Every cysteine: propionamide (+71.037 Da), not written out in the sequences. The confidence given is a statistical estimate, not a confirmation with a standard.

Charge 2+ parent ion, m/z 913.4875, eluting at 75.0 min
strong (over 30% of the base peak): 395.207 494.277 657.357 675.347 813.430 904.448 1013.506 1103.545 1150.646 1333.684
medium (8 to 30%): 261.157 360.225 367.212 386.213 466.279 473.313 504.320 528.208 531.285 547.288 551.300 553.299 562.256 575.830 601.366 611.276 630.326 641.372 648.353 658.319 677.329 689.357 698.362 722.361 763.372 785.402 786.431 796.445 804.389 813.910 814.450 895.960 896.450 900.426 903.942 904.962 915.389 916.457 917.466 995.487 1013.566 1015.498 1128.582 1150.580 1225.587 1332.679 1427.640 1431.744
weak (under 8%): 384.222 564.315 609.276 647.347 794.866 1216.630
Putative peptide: LSGHVGFDSLPDQLVNK (0.99)
PTMs: none
Elemental formula: C81H128N22O26
Calculated mass: 1824.9370 Da
Mass error: +12.8 ppm
Matched intensity: 46%
Backbone bonds with an ion: 12 of 16
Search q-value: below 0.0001
Protein match: Septin-11 (SEPTIN11, Q9NVA2)
Location: 18-34
Protein's organism: Homo sapiens
Termini: one end was not made by the enzyme
Residues whose order the peaks leave open: L1-S2, G3-H4, P11-D12, N16-K17
Fragment ions:
261.157  y2
360.225  y3
367.212  a4
395.207  b4
466.279  a5
473.313  y4
494.277  b5
551.300  b6
553.299  int(PDQLV)
601.366  y5
658.319  y12-NH3(2+)
677.329  b13(2+)
698.362  b7
813.430  y15(2+)
900.426  b9
904.962  parent-NH3(2+)
995.487  b10-H2O
1013.506  b10
1013.566  y9
1128.582  y10
1225.587  b12
1332.679  y12
1333.684  y12 isotope
1431.744  y13

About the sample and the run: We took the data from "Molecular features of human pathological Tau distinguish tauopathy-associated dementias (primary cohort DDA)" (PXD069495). Organism(s): Homo sapiens. Conditions of this sample: material: cerebral cortex; clinical group: chronic traumatic encephalopathy; extract: sarkosyl-insoluble fraction. Enzyme: trypsin. Measured on timsTOF Pro.